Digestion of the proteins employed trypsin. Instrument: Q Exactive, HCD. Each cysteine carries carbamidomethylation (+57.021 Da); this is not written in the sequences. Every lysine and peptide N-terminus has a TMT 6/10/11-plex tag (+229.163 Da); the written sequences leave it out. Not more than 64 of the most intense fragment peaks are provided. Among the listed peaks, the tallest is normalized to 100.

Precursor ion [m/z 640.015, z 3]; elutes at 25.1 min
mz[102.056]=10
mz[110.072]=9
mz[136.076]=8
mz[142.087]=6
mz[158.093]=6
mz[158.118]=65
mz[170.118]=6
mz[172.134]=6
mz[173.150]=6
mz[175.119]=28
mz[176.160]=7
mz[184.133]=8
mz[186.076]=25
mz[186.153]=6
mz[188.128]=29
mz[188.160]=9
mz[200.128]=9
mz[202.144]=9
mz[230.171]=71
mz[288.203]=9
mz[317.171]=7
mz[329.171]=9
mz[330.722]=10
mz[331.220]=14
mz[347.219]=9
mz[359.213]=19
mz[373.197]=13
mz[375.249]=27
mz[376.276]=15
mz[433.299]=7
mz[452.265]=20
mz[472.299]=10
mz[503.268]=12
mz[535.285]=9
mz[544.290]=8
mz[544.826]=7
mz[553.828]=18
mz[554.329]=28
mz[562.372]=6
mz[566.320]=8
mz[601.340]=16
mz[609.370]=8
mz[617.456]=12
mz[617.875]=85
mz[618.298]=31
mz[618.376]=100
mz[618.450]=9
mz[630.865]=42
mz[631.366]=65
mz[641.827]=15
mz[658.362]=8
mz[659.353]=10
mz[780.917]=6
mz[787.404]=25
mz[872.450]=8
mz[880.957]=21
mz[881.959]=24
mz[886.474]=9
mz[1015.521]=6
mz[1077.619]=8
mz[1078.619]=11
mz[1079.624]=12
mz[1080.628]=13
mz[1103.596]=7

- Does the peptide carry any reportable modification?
  No modifications to list.

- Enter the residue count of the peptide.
  It has 12 residues.

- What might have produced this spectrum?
  1) ELEGEVENEQKR, 99%

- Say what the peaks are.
  * 175.119 = y1
* 330.722 = y3++
* 452.265 = y5++
* 566.320 = y7++
* 659.353 = y9++
* 359.213 = b1
* 472.299 = b2
* 601.340 = b3
* 658.362 = b4
* 787.404 = b5
* 886.474 = b6
* 1015.521 = b7
* 158.093 = y1-NH3
* 331.220 = a1
* 102.056 = imm. E
* 230.171 = tag ion

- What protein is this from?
  Myosin-1 (Myh1, Q5SX40), residues 1828 to 1839 (other genes whose proteins hold it: 1).

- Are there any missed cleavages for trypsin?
  After K11; 1 in total.

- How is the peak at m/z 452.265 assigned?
  You are looking at y5++ at m/z 452.265, which corresponds to the last 5 residues (NEQKR), charge 2+.